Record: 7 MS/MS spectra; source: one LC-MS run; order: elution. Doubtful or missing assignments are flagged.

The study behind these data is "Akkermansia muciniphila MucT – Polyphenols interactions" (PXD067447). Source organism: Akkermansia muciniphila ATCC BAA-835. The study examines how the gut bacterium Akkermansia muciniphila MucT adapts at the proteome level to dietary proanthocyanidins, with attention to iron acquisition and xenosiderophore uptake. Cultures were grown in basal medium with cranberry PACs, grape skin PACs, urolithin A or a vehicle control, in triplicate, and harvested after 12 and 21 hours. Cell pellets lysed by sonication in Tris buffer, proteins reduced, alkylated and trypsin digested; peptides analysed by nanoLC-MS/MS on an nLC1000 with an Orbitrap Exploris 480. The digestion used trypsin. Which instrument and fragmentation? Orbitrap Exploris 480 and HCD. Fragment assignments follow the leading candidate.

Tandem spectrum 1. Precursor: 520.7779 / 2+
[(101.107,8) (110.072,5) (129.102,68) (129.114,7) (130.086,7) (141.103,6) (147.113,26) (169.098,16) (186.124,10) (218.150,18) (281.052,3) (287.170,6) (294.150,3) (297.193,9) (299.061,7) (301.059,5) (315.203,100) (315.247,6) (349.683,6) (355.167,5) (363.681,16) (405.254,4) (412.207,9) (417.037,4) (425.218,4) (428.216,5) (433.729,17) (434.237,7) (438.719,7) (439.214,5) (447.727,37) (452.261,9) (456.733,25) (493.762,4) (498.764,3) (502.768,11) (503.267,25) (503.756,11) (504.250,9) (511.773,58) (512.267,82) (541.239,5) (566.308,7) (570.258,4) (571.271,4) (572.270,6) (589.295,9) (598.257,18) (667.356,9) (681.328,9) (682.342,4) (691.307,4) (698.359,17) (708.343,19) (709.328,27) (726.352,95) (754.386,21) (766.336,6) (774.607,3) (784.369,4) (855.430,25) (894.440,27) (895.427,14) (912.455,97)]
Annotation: y(1) +K 147.113 | y(2) +A 218.150 | y(3) +P 315.203 | y(4) +H 452.261 | y(5) +N 566.308 | y(6) +T 667.356 | y(7) +S 754.386 | y(8) +T 855.430 | y(8)++ 428.216 | y(9) +G 912.455 | y(9)++ 456.733 | b(2) +KG 186.124 | b(3) +T 287.170 | b(6) +STN 589.295 | b(7) +H 726.352 | b(7)++ 363.681 | b(8)++ +P 412.207 | b(9) +A 894.440 | b(9)++ 447.727 | y(1)-H2O 129.102 | y(1)-NH3 130.086 | y(3)-H2O 297.193 | y(9)-NH3 895.427 | b(2)-NH3 169.098 | b(6)-NH3 572.270 | b(7)-H2O 708.343 | b(7)-NH3 709.328 | b(7)-NH3++ 355.167 | b(9)-H2O++ 438.719 | b(9)-NH3++ 439.214 | a(1) 101.107 | a(7) 698.359 | p-H2O++ 511.773 | p-NH3++ 512.267 | imm H 110.072
Sequences that fit:
* KGTSTNHPAK 0.99
Mass error: +0.2 ppm
Share of listed intensity explained: 82%

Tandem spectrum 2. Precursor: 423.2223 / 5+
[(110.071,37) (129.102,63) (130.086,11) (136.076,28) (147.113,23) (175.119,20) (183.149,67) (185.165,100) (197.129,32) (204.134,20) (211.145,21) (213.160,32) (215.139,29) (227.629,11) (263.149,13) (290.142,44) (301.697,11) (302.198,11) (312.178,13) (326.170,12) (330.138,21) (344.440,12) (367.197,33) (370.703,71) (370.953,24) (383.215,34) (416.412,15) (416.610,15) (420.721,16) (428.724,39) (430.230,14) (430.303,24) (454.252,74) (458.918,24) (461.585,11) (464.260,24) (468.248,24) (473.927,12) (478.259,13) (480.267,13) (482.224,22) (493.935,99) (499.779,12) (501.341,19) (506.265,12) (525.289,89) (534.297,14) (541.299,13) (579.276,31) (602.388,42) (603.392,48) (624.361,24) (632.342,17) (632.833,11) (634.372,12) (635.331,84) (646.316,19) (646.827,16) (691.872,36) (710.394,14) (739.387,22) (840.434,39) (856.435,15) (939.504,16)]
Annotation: y(1) +K 147.113 | y(2) +G 204.134 | y(3) +Y 367.197 | y(4) +D 482.224 | y(5) +P 579.276 | y(5)++ 290.142 | b(11)+++ 473.927 | y(1)-H2O 129.102 | y(1)-NH3 130.086 | imm H 110.071 | imm Y 136.076
Sequences that fit:
* KIGYHDWIRLHNPDYGK 0.90
Mass error: +2.4 ppm
Share of listed intensity explained: 18%
Looks chimeric with: VLPISDKVTDVAAAHR, charge 4, m/z 423.74; its peaks: y(1) 175.119 | b(2) 213.160 | y(2) 312.178 | y(3) 383.215 | y(4) 454.252 | y(5) 525.289 | y(6) 624.361 | y(7) 739.387 | y(8) 840.434 | y(9) 939.504

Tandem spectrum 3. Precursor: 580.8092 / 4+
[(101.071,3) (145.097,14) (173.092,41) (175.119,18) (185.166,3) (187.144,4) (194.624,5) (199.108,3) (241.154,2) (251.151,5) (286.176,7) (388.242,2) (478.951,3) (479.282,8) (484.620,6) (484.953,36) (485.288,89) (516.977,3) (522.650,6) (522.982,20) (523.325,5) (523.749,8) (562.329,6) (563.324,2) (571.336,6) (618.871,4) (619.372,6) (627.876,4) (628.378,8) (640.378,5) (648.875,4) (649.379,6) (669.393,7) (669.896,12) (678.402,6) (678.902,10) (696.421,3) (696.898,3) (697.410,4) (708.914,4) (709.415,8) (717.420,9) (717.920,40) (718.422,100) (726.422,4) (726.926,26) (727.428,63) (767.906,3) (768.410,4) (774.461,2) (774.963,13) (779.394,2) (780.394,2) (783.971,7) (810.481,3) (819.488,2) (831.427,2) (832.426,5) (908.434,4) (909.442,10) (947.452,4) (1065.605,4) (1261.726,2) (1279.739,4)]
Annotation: y(1) +R 175.119 | y(5) 649.379 | y(9)++ 571.336 | y(9)-H2O++ 562.329 | a(2) 187.144 | imm Q 101.071
Sequences that fit:
* TLQLAQECYEKHKVLTYPR 0.60

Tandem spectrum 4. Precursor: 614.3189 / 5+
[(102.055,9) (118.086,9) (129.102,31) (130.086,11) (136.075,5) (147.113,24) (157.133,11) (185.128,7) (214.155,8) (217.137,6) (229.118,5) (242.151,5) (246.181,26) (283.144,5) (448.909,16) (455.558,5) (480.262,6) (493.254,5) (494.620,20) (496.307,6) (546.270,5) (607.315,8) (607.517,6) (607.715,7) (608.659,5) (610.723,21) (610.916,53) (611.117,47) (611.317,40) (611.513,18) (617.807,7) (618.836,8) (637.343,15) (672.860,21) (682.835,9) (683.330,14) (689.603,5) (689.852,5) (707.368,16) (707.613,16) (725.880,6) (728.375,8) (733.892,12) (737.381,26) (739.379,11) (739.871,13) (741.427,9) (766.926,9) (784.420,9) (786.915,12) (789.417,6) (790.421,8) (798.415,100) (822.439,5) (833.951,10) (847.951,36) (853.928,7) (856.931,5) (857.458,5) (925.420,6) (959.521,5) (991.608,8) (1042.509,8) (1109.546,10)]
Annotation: y(1) +K 147.113 | y(9) 959.521 | y(9)++ 480.262 | y(12)++ +GEK 637.343 | y(13)++ +A 672.860 | y(13)+++ 448.909 | y(14)++ +E 737.381 | y(15)++ +V 786.915 | b(2) +QL 242.151 | y(1)-H2O 129.102 | y(1)-NH3 130.086 | y(14)-H2O++ 728.375 | b(11)-NH3++ 617.807 | b(12)-H2O++ 682.835 | b(12)-NH3++ 683.330 | b(13)-H2O++ 739.379 | b(13)-NH3++ 739.871 | b(15)-NH3++ 853.928 | a(2) 214.155 | p-H2O^5 610.723 | p-NH3^5 610.916 | imm E 102.055 | p-NH3^5 iso1 611.117 | p-NH3^5 iso2 611.317 | p-NH3^5 iso3 611.513
Sequences that fit:
* QLASVKEQTHEMLVEAGEKGQEKIDAAK 0.90
Mass error: -2.4 ppm
Share of listed intensity explained: 50%

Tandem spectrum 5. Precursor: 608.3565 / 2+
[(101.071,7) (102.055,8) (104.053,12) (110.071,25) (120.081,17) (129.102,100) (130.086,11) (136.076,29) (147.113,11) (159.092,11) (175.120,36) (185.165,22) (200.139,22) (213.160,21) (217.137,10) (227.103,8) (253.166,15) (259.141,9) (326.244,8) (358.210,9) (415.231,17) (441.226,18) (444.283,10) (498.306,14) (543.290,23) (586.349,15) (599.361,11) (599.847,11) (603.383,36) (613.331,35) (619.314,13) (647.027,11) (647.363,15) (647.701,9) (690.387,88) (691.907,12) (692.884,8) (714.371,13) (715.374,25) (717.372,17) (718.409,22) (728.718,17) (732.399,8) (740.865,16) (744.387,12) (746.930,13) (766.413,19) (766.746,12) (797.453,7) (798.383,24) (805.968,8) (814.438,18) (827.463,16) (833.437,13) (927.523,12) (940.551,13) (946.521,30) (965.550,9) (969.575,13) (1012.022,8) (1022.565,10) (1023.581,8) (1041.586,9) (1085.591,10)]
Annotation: y(1) +R 175.120 | y(5) 603.383 | y(6) +D 718.409 | y(7) +D 833.437 | y(8) +L 946.521 | b(4) 498.306 | b(5) +D 613.331 | b(7) +TI 827.463 | b(8) +L 940.551 | b(9) +T 1041.586 | y(2)-NH3 259.141 | y(9)-NH3 1085.591 | b(2)-NH3 253.166 | b(9)-H2O 1023.581 | p-NH3++ 599.847
Sequences that fit:
* LRLDDTILTR 0.99
Mass error: +0.1 ppm
Share of listed intensity explained: 25%

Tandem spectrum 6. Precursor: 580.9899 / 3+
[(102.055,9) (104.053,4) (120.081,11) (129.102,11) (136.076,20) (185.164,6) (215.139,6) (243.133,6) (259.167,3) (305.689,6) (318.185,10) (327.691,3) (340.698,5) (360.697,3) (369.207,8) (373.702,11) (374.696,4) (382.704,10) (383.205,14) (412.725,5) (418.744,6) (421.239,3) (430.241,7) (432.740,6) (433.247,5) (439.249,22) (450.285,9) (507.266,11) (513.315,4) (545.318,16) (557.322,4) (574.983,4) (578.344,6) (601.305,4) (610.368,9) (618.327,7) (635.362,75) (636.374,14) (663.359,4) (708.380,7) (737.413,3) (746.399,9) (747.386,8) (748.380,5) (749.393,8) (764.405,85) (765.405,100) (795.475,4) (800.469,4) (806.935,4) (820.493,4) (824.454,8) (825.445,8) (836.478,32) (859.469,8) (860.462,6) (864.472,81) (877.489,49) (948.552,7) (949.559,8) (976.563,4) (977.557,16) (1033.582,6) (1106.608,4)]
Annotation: y(3) +FRK 450.285 | y(4) +Q 578.344 | y(5) +G 635.362 | y(5)++ 318.185 | y(6) +E 764.405 | y(6)++ 382.704 | y(7) +L 877.489 | y(7)++ 439.249 | y(8) +V 976.563 | y(9) +G 1033.582 | b(4) 545.318 | b(5) +Y 708.380 | b(6) +G 765.405 | b(6)++ 383.205 | b(7) +V 864.472 | b(7)++ 432.740 | b(8) +L 977.557 | b(9) +E 1106.608 | y(1)-H2O 129.102 | y(5)-NH3 618.327 | y(6)-H2O 746.399 | y(6)-H2O++ 373.702 | y(7)-H2O 859.469 | y(7)-NH3 860.462 | y(7)-H2O++ 430.241 | b(6)-H2O 747.386 | b(6)-NH3 748.380 | b(6)-NH3++ 374.696 | a(6) 737.413 | a(7) 836.478 | a(8) 949.559 | p-H2O+++ 574.983 | int. LE-CO 215.139 | int. LE 243.133 | int. YGVL 433.247 | imm E 102.055 | imm F 120.081 | imm Y 136.076
Sequences that fit:
* LRFQYGVLEGQFRK 0.99
Mass error: +0.4 ppm
Share of listed intensity explained: 83%

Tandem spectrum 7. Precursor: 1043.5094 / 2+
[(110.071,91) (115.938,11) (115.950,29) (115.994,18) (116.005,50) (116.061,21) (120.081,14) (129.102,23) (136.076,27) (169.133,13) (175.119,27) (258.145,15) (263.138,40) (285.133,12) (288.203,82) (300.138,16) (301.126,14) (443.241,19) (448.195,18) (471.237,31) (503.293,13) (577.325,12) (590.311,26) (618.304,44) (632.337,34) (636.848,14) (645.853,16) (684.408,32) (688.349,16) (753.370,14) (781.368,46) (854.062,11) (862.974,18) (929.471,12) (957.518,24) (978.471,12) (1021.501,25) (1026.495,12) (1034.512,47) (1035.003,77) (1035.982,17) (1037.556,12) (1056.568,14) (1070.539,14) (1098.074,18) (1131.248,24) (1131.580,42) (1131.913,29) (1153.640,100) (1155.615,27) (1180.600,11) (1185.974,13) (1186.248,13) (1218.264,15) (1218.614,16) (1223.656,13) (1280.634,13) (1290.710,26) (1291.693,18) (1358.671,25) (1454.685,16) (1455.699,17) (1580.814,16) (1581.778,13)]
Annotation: y(1) +R 175.119 | y(5) 503.293 | y(6) +E 632.337 | y(12)++ 688.349 | y(16)++ 929.471 | b(3) +MPA 300.138 | b(12) 1454.685 | y(10)-H2O 1131.580 | y(12)-NH3 1358.671 | p-H2O++ 1034.512 | p-NH3++ 1035.003 | imm F 120.081 | imm Y 136.076 | b(12) iso1 1455.699
Sequences that fit:
* MPAYFTPEFVRDEIASGR 0.90
Mass error: +2.5 ppm
Share of listed intensity explained: 24%